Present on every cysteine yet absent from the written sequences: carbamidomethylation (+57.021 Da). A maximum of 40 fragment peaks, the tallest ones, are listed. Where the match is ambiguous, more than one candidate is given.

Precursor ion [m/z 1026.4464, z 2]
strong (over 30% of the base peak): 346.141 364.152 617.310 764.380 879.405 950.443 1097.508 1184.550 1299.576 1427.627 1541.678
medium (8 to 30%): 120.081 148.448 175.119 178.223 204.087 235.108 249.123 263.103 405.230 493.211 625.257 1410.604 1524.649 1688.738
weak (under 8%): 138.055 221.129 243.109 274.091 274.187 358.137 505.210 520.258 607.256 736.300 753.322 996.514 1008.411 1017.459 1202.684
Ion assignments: 120.081 imm(F), 175.119 y(1), 221.129 FT-CO internal, 235.108 a(2), 243.109 NQ internal, 249.123 FT internal, 263.103 b(2), 274.187 y(2), 346.141 b(3)-H2O, 358.137 NQD internal, 364.152 b(3), 405.230 y(3), 493.211 b(4)-H2O, 520.258 y(4), 607.256 b(5)-H2O, 617.310 y(5), 625.257 b(5), 736.300 b(6)-NH3, 753.322 b(6), 764.380 y(6), 879.405 y(7), 950.443 y(8), 1097.508 y(9), 1184.550 y(10), 1299.576 y(11), 1410.604 y(12)-NH3, 1427.627 y(12), 1524.649 y(13)-NH3, 1541.678 y(13), 1688.738 y(14)
Rank 1: DFTFNQDSFADFPDMVR [very high]
PTMs: none
Elemental formula: C92H126N22O30S
Precursor mass error: +2.5 ppm
Share of listed intensity explained: 91%
Backbone bonds with an ion: 15 of 16
From protein: Lysosomal alpha-glucosidase (Gaa, P70699)
Residues: 413-429
Organism: Mus musculus
Observed mass: 2050.878 Da

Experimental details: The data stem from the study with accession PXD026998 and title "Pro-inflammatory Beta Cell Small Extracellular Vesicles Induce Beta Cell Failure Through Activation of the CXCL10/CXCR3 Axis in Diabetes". The sample was taken from Mus musculus. Experimental condition: strain: MIN6; material: small extracellular vesicles from beta cells. Protease used: trypsin. Spectra from Orbitrap Fusion Lumos, fragmentation method HCD.